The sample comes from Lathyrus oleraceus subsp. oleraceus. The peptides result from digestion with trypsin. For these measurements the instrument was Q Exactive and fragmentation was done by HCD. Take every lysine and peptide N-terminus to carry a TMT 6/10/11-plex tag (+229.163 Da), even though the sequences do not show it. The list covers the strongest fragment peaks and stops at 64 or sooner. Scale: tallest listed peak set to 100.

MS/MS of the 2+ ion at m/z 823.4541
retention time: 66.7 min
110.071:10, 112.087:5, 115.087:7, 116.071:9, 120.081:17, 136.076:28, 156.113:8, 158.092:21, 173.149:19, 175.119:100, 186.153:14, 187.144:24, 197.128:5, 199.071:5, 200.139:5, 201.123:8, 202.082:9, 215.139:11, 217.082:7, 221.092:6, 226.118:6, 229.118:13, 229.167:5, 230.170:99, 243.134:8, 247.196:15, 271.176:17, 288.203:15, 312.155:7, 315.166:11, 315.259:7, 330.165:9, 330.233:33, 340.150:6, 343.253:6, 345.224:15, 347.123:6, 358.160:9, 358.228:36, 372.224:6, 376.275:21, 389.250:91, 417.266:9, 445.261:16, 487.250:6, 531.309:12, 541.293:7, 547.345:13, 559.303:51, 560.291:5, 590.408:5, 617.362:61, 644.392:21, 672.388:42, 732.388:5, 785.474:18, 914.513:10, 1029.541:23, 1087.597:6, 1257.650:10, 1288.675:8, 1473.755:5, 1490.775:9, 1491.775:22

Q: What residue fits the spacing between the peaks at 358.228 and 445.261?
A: With a residue mass of 87.032, serine (S) matches the gap of 87.033.

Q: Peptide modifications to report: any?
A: No, none.

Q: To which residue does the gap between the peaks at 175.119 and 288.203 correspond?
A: A residue mass of 113.084, that of leucine or isoleucine (L/I), matches the observed gap of 113.084.

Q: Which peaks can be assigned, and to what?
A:
  175.119 y1
  288.203 y2
  389.250 y3
  617.362 y5
  732.388 y6
  1087.597 y9
  1288.675 y11
  358.228 b1
  445.261 b2
  559.303 b3
  672.388 b4
  785.474 b5
  914.513 b6
  1029.541 b7
  1257.650 b9
  158.092 y1-NH3
  271.176 y2-NH3
  372.224 y3-NH3
  487.250 y4-NH3
  541.293 b3-H2O
  330.233 a1
  417.266 a2
  531.309 a3
  644.392 a4
  187.144 internal TL-CO
  197.128 internal TL-H2O
  199.071 internal DT-H2O
  201.123 internal DL-CO
  202.082 internal SN
  215.139 internal TL
  217.082 internal DT
  229.118 internal DL
  243.134 internal LE
  312.155 internal LDT-H2O
  315.166 internal SNI
  330.165 internal LDT
  340.150 internal LED-H2O
  358.160 internal LED
  112.087 imm R-NH3
  230.170 cleaved tag

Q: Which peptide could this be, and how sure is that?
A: QSNILEDLDTLR - firm

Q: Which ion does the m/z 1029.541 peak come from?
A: m/z: 1029.541 | Ion: b7 | Description: the first 7 residues (QSNILED), charge 1+